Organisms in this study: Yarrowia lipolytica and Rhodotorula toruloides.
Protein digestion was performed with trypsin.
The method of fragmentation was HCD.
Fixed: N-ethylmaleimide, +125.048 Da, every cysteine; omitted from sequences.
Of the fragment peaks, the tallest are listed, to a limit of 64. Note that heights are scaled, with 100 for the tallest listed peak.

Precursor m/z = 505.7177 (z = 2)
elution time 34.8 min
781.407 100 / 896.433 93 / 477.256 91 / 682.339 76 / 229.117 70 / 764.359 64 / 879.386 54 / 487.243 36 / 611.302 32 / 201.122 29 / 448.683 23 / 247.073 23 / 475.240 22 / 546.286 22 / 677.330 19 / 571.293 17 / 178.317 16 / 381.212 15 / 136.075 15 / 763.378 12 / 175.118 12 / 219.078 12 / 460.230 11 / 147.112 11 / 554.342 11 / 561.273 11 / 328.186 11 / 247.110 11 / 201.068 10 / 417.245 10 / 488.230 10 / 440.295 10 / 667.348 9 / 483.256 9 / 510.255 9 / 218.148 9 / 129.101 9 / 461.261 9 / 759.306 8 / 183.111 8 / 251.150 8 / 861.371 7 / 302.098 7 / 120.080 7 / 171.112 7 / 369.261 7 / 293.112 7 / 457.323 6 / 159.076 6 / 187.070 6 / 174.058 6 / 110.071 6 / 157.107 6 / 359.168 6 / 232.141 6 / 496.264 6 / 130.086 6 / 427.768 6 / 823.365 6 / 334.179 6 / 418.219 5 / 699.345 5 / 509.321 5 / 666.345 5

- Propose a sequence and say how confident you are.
  MDSMELER
Assignment confidence: 0.99
Other possibilities: nothing close

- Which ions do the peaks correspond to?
  y6+	764.359
y7+	879.386
b2+	247.073
y4+	546.286
y5+	677.330
y1+	175.118
a2+	219.078
y3+	417.245
y7-H2O+	861.371
y1-H2O+	157.107

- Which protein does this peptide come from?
  Elongation factor G, mitochondrial (MEF1, A0A511K854, Rhodotorula toruloides), residues 127 to 134 (not unique: other genes encoding it, 1).

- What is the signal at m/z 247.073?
  The ion at m/z 247.073 is b2+, corresponding to the first 2 residues (MD), charge 1+.